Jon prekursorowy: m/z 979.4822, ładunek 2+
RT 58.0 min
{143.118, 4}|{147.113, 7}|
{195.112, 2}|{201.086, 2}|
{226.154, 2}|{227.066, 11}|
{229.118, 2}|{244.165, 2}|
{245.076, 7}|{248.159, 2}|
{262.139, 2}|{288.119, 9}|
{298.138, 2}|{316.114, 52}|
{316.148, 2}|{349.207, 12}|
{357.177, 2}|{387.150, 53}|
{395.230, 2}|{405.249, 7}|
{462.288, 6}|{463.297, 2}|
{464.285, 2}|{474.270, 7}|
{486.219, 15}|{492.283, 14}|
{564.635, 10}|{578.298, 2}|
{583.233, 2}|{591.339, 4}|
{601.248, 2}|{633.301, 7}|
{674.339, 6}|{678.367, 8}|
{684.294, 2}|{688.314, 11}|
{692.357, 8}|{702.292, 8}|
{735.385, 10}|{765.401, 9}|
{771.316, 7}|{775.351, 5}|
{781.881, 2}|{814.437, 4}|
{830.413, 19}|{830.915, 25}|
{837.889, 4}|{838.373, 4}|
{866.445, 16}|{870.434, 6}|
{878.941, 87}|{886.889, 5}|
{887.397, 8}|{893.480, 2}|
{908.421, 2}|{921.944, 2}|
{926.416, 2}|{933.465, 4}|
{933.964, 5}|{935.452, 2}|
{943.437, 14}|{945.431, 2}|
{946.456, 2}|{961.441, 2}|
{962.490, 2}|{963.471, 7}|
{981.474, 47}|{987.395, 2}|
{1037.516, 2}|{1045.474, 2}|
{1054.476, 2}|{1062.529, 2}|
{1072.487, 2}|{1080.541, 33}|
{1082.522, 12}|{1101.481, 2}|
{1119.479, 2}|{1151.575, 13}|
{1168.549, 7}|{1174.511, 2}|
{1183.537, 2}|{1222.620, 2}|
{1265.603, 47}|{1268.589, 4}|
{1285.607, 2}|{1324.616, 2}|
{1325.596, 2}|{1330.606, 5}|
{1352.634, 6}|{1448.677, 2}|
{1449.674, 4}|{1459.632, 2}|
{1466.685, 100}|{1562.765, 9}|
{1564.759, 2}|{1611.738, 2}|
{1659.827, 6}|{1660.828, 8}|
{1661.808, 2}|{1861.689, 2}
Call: EAPPPLSPPQPASPAEEDK isolated at M+1 (0.90)
Modifications: none | Molecular formula: C86H133N21O31 | Monoisotopic mass: 1955.9476 Da | Explained intensity: 36% | Bond coverage: 11 of 18 | Precursor neutral mass: 1956.950 Da (M+1 peak)
Labelled peaks: y1 = 147.113 | b2 = 201.086 | y2 = 262.139 | b3 = 298.138 | internal PPLS = 395.230 | internal PPPL = 405.249 | internal PPPLS = 492.283 | y12++ = 633.301 | b7-H2O = 674.339 | y6 = 688.314 | b7 = 692.357 | y7 = 775.351 | y15++ = 781.881 | y16++ = 830.413 | y16++ isotope = 830.915 | y17-NH3++ = 870.434 | y17++ = 878.941 | y9-NH3 = 926.416 | y9 = 943.437 | y10-NH3 = 1054.476 | y11 = 1168.549 | y12 = 1265.603 | y13 = 1352.634 | y14-NH3 = 1448.677 | y14-NH3 isotope = 1449.674 | y15 = 1562.765 | y16 = 1659.827 | y16 isotope = 1660.828

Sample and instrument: Organism of origin: Homo sapiens. Experimental condition: strain: NB4; material: cells; medium: RPMI-1640; method: label-free nanoLC-MS/MS, Q Exactive, Top10 HCD. These are HCD spectra.